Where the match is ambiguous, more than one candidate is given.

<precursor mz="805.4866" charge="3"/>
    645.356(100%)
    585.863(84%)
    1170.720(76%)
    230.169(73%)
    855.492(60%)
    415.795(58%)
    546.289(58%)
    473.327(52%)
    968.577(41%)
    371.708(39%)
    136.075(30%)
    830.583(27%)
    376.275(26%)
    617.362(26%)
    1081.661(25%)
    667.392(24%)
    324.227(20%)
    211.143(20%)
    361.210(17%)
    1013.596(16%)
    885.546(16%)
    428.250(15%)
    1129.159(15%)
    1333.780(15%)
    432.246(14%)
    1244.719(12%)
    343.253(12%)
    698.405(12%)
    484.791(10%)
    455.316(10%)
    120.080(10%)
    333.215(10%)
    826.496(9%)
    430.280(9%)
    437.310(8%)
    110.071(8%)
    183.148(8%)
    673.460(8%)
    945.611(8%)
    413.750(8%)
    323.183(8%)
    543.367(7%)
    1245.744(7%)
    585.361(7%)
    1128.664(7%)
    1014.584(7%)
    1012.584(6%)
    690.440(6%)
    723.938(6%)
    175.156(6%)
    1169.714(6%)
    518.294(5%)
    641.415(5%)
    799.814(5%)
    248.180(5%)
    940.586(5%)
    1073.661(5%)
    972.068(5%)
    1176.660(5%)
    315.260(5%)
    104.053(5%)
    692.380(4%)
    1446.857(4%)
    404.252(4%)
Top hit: [+229.1629]-MANVPLLLYPQDK[+229.1629]PK[+229.1629]
Estimated probability: 99%
Lower-ranked matches: n/a
Theoretical neutral mass: 2413.4376 Da
Mass error: +0.2 ppm
Explained intensity: 79%
Interpreted peaks:
* 104.053 = imm. M
* 136.075 = imm. Y
* 183.148 = PL-CO internal
* 211.143 = PL internal
* 230.169 = intact tag
* 324.227 = PLL internal
* 333.215 = a1
* 361.210 = b1
* 376.275 = y1
* 404.252 = a2
* 415.795 = y3^2
* 432.246 = b2
* 437.310 = PLLL internal
* 455.316 = y2-H2O
* 473.327 = y2
* 518.294 = a3
* 546.289 = b3
* 585.863 = y6^2
* 617.362 = a4
* 645.356 = b4
* 667.392 = y7^2
* 698.405 = PQDK[+229.1629] internal
* 723.938 = y8^2
* 799.814 = precursor-NH3^3
* 830.583 = y3
* 855.492 = b6
* 885.546 = y11^2
* 940.586 = a7
* 945.611 = y4
* 968.577 = b7
* 1073.661 = y5
* 1081.661 = b8
* 1170.720 = y6
* 1244.719 = b9
* 1333.780 = y7
* 1446.857 = y8

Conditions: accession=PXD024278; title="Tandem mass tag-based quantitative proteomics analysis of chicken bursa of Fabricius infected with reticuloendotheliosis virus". The sample originates from Gallus gallus. Protein digestion was performed with trypsin. Instrument: Q Exactive Plus (fragmentation by HCD).